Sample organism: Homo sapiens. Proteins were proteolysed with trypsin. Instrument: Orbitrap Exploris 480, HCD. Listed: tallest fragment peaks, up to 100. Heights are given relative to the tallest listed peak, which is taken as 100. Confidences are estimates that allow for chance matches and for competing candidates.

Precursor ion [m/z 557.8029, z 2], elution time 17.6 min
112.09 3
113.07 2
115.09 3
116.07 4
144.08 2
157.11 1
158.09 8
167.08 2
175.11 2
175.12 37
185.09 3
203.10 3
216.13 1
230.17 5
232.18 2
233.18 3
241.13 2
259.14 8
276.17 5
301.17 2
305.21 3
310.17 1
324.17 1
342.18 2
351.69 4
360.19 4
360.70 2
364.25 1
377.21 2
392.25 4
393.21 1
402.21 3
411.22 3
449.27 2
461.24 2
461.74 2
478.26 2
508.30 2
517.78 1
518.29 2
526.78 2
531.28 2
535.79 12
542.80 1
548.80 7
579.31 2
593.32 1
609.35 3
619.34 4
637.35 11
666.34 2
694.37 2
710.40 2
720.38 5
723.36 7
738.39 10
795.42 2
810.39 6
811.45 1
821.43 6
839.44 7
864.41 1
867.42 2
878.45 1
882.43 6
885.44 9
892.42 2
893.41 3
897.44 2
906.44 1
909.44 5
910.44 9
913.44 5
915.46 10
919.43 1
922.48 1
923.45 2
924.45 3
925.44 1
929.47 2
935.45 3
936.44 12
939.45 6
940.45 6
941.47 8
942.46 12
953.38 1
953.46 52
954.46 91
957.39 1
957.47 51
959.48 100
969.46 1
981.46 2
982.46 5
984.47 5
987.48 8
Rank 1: [TMTpro]-SGSTTTTR, firm, 99%
Mods: a TMTpro tag on the N-terminus; Elemental formula: C38[13C]7H80N12[15N]2O18; Monoisotopic mass: 1113.5951 Da; Error: -3.4 ppm; Bonds covered: 7 of 7; Protein match: Fibrinogen alpha chain (FGA, P02671); Residues the ladder does not order: none
Fragment ions:
- R-NH3 immonium, 112.09
- y1-H2O, 157.11
- y1-NH3, 158.09
- y1, 175.12
- y2-NH3, 259.14
- y2, 276.17
- whole tag, 305.21
- y3-NH3, 360.19
- a1, 364.25
- y3, 377.21
- b1, 392.25
- b2, 449.27
- y4-NH3, 461.24
- y4, 478.26
- a3, 508.30
- b3-H2O, 518.29
- precursor-H2O++, 548.80
- y5, 579.31
- a4, 609.35
- b4-H2O, 619.34
- b4, 637.35
- y6, 666.34
- a5, 710.40
- b5-H2O, 720.38
- y7, 723.36
- b5, 738.39
- a6, 811.45
- b6-H2O, 821.43
- b6, 839.44
- b7-H2O, 922.48